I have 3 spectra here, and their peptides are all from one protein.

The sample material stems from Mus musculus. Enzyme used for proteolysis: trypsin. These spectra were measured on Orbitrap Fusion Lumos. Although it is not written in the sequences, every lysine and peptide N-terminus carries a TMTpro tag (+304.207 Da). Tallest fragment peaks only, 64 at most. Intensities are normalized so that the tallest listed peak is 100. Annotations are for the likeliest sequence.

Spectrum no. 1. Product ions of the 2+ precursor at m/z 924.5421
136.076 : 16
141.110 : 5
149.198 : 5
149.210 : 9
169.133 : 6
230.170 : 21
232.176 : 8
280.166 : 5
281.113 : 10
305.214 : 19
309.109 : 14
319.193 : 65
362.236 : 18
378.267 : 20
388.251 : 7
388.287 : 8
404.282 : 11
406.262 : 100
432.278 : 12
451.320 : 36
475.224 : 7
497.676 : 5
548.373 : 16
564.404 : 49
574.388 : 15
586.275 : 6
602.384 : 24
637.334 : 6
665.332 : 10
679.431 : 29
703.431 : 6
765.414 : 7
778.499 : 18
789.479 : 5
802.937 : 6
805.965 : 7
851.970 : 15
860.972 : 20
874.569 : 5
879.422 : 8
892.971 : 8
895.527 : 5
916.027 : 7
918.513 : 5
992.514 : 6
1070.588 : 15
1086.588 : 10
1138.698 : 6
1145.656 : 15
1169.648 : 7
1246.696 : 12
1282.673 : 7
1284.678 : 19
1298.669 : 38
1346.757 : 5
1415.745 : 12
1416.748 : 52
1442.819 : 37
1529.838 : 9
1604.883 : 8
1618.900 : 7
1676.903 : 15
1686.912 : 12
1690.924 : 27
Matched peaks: Imm-Y at 136.076, cleaved tag at 305.214, a1 at 378.267, b1 at 406.262, y1 at 451.320, y2 at 564.404, a3 at 574.388, b3 at 602.384, internal-PVTGYF at 665.332, y3 at 679.431, b4 at 703.431, y4 at 778.499, precursor-NH3++ at 916.027, b7 at 1070.588, y7 at 1145.656, b8 at 1169.648, y8 at 1246.696, b9 at 1284.678, y10 at 1442.819
Assignment: TPVTGYFVDLK
Match confidence: high

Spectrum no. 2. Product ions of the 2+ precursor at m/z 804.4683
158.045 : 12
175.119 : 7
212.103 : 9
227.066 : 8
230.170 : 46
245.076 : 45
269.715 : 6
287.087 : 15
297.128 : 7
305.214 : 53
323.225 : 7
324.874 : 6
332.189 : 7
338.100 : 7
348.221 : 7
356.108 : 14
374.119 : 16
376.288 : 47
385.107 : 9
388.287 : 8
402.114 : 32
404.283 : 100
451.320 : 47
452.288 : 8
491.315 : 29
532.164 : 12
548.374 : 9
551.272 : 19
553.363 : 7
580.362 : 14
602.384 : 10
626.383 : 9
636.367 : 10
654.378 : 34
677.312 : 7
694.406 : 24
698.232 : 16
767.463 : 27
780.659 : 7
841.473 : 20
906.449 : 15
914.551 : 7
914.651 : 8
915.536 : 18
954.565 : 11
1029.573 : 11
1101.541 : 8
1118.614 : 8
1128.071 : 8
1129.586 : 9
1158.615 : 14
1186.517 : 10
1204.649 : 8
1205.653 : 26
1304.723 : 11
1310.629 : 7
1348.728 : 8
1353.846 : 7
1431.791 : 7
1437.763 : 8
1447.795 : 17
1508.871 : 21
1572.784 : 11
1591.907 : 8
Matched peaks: cleaved tag at 305.214, a1 at 376.288, b1 at 404.283, y1 at 451.320, b2 at 491.315, y2 at 580.362, a3 at 626.383, b3-H2O at 636.367, b3 at 654.378, y3 at 694.406, b4 at 767.463, y4 at 841.473, y5 at 954.565, y7 at 1204.649
Assignment: VSYIFNEK
Match confidence: high

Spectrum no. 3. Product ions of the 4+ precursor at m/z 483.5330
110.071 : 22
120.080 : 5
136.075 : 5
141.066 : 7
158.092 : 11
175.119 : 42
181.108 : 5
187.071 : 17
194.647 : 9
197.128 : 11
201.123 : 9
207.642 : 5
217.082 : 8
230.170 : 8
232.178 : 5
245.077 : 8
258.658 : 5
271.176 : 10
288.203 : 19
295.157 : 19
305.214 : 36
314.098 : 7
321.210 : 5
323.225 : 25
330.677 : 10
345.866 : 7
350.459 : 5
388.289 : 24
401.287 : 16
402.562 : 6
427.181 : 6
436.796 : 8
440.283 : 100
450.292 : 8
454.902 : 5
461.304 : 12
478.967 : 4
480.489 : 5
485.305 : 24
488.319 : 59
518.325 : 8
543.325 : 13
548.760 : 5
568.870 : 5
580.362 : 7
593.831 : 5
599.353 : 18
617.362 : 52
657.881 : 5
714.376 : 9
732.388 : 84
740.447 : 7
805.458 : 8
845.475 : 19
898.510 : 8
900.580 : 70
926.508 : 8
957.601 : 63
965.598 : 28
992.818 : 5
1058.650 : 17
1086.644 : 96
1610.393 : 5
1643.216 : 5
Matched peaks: Imm-Y at 136.075, y1-NH3 at 158.092, y1 at 175.119, internal-GE at 187.071, internal-SL at 201.123, internal-ES at 217.082, internal-DE at 245.077, y2-NH3 at 271.176, y2 at 288.203, cleaved tag at 305.214, y3 at 401.287, a1 at 440.283, y4 at 488.319, y5-H2O at 599.353, y5 at 617.362, b6++ at 657.881, y6-H2O at 714.376, y6 at 732.388, y7 at 845.475, b2 at 900.580, b3 at 957.601, a4 at 1058.650, b4 at 1086.644
Assignment: YKGELDESLLR
Match confidence: high

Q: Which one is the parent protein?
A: Myomesin-1 (Myom1, Q62234).